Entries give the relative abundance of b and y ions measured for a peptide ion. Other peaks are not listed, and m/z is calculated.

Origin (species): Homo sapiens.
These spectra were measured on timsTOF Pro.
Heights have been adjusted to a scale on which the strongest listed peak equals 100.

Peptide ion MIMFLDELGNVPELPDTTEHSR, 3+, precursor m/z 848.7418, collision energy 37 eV
245.132 [67%] [b2]
376.172 [64%] [b3]
423.191 [100%] [y7²⁺]
471.717 [86%] [y8²⁺]
523.241 [67%] [b4]
528.253 [39%] [y4]
528.259 [77%] [y9²⁺]
629.300 [48%] [y5]
636.325 [38%] [b5]
641.307 [95%] [y11²⁺]
751.352 [69%] [b6]
776.374 [61%] [y14²⁺]
880.394 [84%] [b7]
897.437 [80%] [y16²⁺]
942.428 [66%] [y8]
954.950 [49%] [y17²⁺]
993.478 [38%] [b8]
1050.500 [77%] [b9]
1055.512 [57%] [y9]
1150.547 [42%] [y20²⁺]
1184.554 [22%] [y10]
1263.611 [42%] [b11]
1281.607 [56%] [y11]

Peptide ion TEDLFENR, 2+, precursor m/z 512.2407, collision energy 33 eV
231.098 [33%] [b2]
289.162 [27%] [y2]
346.124 [51%] [b3]
418.204 [68%] [y3]
565.273 [100%] [y4]
678.357 [78%] [y5]
793.384 [80%] [y6]
922.427 [35%] [y7]

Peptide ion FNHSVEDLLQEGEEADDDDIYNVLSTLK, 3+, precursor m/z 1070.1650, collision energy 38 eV
448.277 [68%] [y4]
583.327 [5%] [y10²⁺]
774.472 [38%] [y7]
814.365 [11%] [b14²⁺]
849.884 [54%] [b15²⁺]
907.397 [100%] [b16²⁺]
937.535 [33%] [y8]
1055.516 [13%] [b9]
1136.480 [21%] [b20²⁺]
1165.646 [43%] [y10]
1280.673 [12%] [y11]
1324.567 [34%] [b23²⁺]
1498.681 [18%] [b13]
1510.727 [27%] [y13]
1531.691 [5%] [b27²⁺]

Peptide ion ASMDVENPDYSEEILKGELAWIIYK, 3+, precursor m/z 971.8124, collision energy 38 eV
405.144 [67%] [b4]
504.212 [68%] [b5]
633.255 [79%] [b6]
722.424 [91%] [y5]
747.298 [99%] [b7]
978.030 [77%] [y16²⁺]
1084.070 [53%] [y18²⁺]
1092.609 [77%] [y9]
1141.091 [100%] [y19²⁺]
1205.612 [48%] [y20²⁺]
1255.147 [61%] [y21²⁺]
1312.660 [56%] [y22²⁺]

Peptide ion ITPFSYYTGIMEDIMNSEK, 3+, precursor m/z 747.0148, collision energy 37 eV
215.139 [59%] [b2]
363.187 [87%] [y3]
477.230 [51%] [y4]
546.292 [41%] [b5]
548.736 [67%] [y9²⁺]
608.271 [56%] [y5]
684.313 [91%] [y12²⁺]
709.356 [58%] [b6]
721.355 [82%] [y6]
836.382 [100%] [y7]
872.419 [36%] [b7]
965.424 [30%] [y8]
1030.488 [16%] [b9]
1096.465 [53%] [y9]
1143.572 [43%] [b10]
1367.618 [21%] [y12]

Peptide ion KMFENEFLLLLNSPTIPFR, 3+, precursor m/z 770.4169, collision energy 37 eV
419.240 [86%] [y3]
536.254 [75%] [b4]
576.792 [99%] [b9²⁺]
730.425 [85%] [y6]
779.339 [100%] [b6]
817.457 [91%] [y7]
926.408 [43%] [b7]
931.500 [45%] [y8]
1039.492 [40%] [b8]
1044.584 [100%] [y9]
1152.576 [27%] [b9]
1265.660 [49%] [b10]

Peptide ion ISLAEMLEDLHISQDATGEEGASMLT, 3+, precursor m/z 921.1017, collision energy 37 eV
201.123 [83%] [b2]
364.190 [100%] [y3]
385.245 [61%] [b4]
514.287 [52%] [b5]
579.281 [48%] [y6]
645.328 [52%] [b6]
683.358 [46%] [b12²⁺]
708.323 [72%] [y7]
758.412 [78%] [b7]
848.417 [50%] [b15²⁺]
934.459 [55%] [b17²⁺]
995.435 [25%] [y10]
1002.481 [40%] [b9]
1027.491 [34%] [b19²⁺]
1092.012 [39%] [b20²⁺]
1120.523 [60%] [b21²⁺]
1156.042 [98%] [b22²⁺]
1181.499 [66%] [y12]
1224.549 [79%] [y23²⁺]
1365.708 [28%] [b12]

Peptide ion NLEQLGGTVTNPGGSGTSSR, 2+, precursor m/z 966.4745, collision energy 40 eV
485.235 [19%] [b4]
507.252 [75%] [y5]
598.320 [75%] [b5]
655.341 [75%] [b6]
712.362 [40%] [b7]
805.380 [76%] [y9]
912.479 [52%] [b9]
919.423 [38%] [y10]
1013.526 [58%] [b10]
1020.470 [72%] [y11]
1127.569 [100%] [b11]
1334.630 [64%] [y15]
1447.714 [68%] [y16]

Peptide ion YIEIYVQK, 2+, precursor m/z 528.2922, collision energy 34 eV
275.171 [72%] [y2]
277.155 [100%] [b2]
374.240 [54%] [y3]
406.197 [60%] [b3]
537.303 [87%] [y4]
650.387 [14%] [y5]
779.430 [61%] [y6]